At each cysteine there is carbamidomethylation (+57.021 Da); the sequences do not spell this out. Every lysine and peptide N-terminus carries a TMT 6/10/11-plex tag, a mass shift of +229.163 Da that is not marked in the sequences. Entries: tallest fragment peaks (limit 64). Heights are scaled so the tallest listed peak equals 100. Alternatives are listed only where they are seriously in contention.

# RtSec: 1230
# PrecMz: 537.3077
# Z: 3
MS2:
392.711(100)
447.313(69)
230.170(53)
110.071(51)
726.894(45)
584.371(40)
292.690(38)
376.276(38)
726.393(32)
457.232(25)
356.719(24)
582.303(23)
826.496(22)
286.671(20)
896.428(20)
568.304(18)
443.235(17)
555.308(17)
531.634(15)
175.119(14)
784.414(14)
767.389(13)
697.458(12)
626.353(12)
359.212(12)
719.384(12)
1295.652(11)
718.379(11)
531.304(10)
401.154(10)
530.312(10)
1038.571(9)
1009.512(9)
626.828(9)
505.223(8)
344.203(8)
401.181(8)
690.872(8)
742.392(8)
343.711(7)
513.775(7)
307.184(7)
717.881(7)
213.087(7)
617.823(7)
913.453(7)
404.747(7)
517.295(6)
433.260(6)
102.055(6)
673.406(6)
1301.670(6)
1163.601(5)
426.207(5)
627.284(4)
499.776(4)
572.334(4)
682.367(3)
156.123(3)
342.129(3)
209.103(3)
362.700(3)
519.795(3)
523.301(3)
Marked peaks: 376.276 is y1 +K | 447.313 is y2 +A | 584.371 is y3 +H | 292.690 is y3++ | 697.458 is y4 +I | 826.496 is y5 +E | 1038.571 is y7 +PD | 519.795 is y7++ | 626.353 is y9++ +GR | 359.212 is b1 +E | 572.334 is b3 +GR | 286.671 is b3++ | 784.414 is b5 +PD | 392.711 is b5++ | 913.453 is b6 +E | 457.232 is b6++ | 513.775 is b7++ +I | 1163.601 is b8 +H | 582.303 is b8++ | 617.823 is b9++ +A | 404.747 is y5-H2O++ | 555.308 is b3-NH3 | 767.389 is b5-NH3 | 896.428 is b6-NH3 | 1009.512 is b7-NH3 | 531.304 is precursor-H2O+++ | 531.634 is precursor-NH3+++ | 209.103 is internal HA | 213.087 is internal PD | 342.129 is internal PDE | 426.207 is internal GRPD | 102.055 is imm E | 110.071 is imm H | 230.170 is intact tag
Leading candidate: EGRPDEIHAK
Estimated probability: 99%
PTMs: only the fixed ones
Chemical formula: C64[13C]8H118N18[15N]2O21
Calculated mass: 1608.8989 Da
Error: +1.4 ppm
Matched intensity: 68%
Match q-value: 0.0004
Measured neutral mass: 1608.901 Da
Residues the ladder does not order: G2-R3, P4-D5

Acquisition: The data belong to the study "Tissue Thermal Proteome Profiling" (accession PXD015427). Sample organism: Rattus norvegicus. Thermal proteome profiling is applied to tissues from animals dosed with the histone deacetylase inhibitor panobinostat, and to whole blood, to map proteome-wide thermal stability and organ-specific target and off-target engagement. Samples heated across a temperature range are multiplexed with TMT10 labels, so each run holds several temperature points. Cleavage enzyme: trypsin. Run on Q Exactive, fragmented with HCD.